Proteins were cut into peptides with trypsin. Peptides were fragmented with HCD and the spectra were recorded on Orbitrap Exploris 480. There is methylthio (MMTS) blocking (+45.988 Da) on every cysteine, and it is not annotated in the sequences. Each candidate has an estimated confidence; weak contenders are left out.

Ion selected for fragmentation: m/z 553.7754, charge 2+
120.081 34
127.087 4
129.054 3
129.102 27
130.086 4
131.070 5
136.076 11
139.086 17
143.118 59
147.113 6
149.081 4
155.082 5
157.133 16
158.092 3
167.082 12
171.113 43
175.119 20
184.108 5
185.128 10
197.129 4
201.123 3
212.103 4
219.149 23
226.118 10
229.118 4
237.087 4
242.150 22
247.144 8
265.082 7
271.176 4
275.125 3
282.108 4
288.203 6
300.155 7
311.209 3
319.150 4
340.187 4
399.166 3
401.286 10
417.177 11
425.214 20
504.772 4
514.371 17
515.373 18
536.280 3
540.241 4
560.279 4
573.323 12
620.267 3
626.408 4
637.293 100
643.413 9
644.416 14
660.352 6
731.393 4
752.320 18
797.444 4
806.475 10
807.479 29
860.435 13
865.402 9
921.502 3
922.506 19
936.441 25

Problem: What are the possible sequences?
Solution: AVALDPDYSR - confident

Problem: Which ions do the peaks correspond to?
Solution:
- imm(Y), 136.076
- a2, 143.118
- int AL-CO, 157.133
- y1-NH3, 158.092
- b2, 171.113
- y1, 175.119
- int AL, 185.128
- int LD-CO, 201.123
- int LD, 229.118
- b3, 242.150
- int ALD, 300.155
- y5++, 319.150
- y3, 425.214
- y4, 540.241
- y5-NH3, 620.267
- y5, 637.293
- y6, 752.320
- y7, 865.402
- y8, 936.441

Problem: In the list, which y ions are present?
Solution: y1, y3, y4, y5, y6, y7 and y8.

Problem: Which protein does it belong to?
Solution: Vacuolar protein sorting-associated protein 41 homolog (Mp_6g00750, A0AAF6BM62), residues 142 to 151; the same sequence is also encoded elsewhere (other genes: 3).

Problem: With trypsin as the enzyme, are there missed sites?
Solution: No, none.

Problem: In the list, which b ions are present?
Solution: b2 and b3.